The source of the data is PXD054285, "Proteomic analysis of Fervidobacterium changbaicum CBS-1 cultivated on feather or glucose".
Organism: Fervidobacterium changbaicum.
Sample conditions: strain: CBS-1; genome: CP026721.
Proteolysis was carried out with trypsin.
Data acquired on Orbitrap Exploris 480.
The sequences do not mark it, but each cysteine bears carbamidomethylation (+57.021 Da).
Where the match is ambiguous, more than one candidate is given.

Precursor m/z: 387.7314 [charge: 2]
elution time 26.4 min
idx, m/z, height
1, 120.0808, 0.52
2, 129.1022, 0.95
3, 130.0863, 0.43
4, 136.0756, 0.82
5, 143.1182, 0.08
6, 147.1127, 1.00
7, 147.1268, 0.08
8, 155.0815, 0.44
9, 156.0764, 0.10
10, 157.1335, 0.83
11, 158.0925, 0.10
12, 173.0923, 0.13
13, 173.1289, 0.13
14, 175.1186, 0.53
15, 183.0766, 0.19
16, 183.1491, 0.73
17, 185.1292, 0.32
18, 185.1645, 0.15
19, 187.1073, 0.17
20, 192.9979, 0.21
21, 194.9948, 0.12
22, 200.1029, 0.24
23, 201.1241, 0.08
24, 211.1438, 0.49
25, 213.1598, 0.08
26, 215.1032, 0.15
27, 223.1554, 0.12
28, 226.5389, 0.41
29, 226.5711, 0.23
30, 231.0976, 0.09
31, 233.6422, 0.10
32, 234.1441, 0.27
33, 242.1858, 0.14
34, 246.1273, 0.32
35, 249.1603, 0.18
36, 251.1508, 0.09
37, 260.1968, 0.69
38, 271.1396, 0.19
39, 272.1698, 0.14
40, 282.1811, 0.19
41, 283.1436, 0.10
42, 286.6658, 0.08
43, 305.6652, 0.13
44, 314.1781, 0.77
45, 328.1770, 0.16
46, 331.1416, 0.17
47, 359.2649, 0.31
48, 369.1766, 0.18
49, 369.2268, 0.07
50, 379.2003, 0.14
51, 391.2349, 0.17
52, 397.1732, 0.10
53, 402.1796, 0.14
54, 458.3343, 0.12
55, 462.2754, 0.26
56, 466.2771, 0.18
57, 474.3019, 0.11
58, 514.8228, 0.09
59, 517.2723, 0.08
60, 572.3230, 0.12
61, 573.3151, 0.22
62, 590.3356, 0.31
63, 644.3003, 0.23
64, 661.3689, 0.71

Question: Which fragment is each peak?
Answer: 147.1127 -> y1 +K | 260.1968 -> y2 +I | 391.2349 -> y3 +M | 462.2754 -> y4 +A | 590.3356 -> y5 +Q | 661.3689 -> y6 +A | 185.1292 -> b2 +LA | 129.1022 -> y1-18 | 130.0863 -> y1-17 | 242.1858 -> y2-18 | 573.3151 -> y5-17 | 157.1335 -> a2 | 271.1396 -> AQA internal | 331.1416 -> QAM internal | 402.1796 -> AQAM internal

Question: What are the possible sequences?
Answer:
  LAQAMIK (0.99)

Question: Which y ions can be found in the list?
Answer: y1, y2, y3, y4, y5 and y6.

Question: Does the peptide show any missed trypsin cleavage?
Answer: None present.

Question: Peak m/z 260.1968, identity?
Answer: Peak m/z 260.1968 -> y2: the last 2 residues (IK), charge 1+.